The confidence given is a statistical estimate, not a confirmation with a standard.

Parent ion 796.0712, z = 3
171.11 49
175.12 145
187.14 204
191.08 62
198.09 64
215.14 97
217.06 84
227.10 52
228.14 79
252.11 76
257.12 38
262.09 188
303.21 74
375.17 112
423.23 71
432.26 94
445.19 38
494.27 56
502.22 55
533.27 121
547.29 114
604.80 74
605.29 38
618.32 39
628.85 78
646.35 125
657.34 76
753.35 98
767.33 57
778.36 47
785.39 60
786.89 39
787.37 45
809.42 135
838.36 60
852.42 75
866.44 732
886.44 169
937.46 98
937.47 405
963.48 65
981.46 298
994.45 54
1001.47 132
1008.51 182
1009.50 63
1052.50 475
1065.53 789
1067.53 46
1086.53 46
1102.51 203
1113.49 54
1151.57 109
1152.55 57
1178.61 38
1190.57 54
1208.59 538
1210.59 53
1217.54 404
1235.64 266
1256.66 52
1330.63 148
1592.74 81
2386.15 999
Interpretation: TISADHQVEAVGIGAAGYVDEKR (0.99)
Modified residues: none; Molecular formula: C102H164N30O36; Theoretical neutral mass: 2385.1925 Da; Precursor error: -0.3 ppm; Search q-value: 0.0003; Neutral mass: 2385.192 Da; Order not shown by the fragments: T1-I2, S3-Q7
Interpreted peaks:
- internal AV, 171.11
- y1, 175.12
- a2, 187.14
- b2, 215.14
- internal QV, 228.14
- internal GAAG, 257.12
- y2, 303.21
- y3, 432.26
- y10++, 533.27
- y4, 547.29
- b12++, 604.80
- y12++, 618.32
- y5, 646.35
- b7, 753.35
- y6, 809.42
- b8, 852.42
- y7, 866.44
- y8, 937.47
- b9, 981.46
- y9, 1008.51
- b10, 1052.50
- y10, 1065.53
- y21++, 1086.53
- b11, 1151.57
- y11, 1178.61
- b12-H2O, 1190.57
- b12, 1208.59
- y12, 1235.64

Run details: Source organism: Streptomyces rimosus subsp. rimosus. Sample details: material: cells. Proteins were subjected to digestion with trypsin. The instrument was Q Exactive HF. Multiply charged fragments may be listed at their singly charged m/z, since the data were charge-deconvoluted.